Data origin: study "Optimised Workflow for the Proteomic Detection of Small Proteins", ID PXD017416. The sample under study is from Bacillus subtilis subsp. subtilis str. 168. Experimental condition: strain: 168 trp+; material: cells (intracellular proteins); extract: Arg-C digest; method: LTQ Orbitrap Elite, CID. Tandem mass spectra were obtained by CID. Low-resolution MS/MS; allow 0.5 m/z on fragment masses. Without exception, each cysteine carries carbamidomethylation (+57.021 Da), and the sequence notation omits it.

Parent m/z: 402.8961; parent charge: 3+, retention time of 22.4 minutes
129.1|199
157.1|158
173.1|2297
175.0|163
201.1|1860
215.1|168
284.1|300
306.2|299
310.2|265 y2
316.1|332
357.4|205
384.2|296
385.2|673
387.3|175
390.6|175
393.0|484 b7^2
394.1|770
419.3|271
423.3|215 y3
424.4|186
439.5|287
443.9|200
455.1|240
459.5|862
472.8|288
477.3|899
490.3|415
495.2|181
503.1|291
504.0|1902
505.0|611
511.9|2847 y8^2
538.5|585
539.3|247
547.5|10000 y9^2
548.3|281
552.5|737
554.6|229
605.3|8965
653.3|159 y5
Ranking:
#1 LAKLQDDIYK (99%)
Mods: none; Elemental formula: C55H91N13O17; Precursor error: +0.7 ppm; Backbone bonds with an ion: 5 of 9; Protein match: Acetyl-coenzyme A carboxylase carboxyl transferase subunit alpha (accA, O34847); Organism: Bacillus subtilis; Precursor neutral mass: 1205.666 Da; Residues whose order the peaks leave open: K3-Q5, Y9-K10